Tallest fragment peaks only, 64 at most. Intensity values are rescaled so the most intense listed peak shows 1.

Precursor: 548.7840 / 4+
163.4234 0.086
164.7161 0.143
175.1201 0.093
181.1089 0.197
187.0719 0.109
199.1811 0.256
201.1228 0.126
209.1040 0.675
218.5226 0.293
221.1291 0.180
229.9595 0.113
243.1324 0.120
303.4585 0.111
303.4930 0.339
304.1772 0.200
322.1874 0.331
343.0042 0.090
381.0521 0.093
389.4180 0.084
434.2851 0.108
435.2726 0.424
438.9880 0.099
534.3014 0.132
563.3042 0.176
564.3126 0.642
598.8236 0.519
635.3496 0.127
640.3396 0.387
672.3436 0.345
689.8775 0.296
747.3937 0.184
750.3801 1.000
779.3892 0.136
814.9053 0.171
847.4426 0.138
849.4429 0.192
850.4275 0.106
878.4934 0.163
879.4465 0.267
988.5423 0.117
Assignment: HALLEADVM[Oxidation]AHQDRIESIK
How sure: high
Other contenders: none found
Mods: oxidation on M9
Molecular formula: C93H154N28O31S
Matched intensity: 67%
Bond coverage: 10 of 18
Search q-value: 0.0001
Species: Drosophila melanogaster
Marked peaks: 750.38: b7; 209.10: b2; 564.31: b5; 598.82: y10^2; 435.27: b4; 640.34: y11-64^2; 672.34: y11^2; 322.19: b3; 304.18: b3-18; 181.11: a2; 849.44: b8; 747.39: y13-64^2; 563.30: y9^2; 814.91: y14^2; 779.39: y13^2; 635.35: b6; 201.12: SI internal; 243.13: LE internal; 988.54: y8; 187.07: AD internal; 850.43: b15-17^2

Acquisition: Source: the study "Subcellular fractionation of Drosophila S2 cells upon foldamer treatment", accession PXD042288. Sample organism: Drosophila melanogaster. Sample details: material: cultured cells; medium: Schneider's Drosophila medium; time: 48 h. Protease used: trypsin. Instrument = Q Exactive HF; fragmentation = HCD.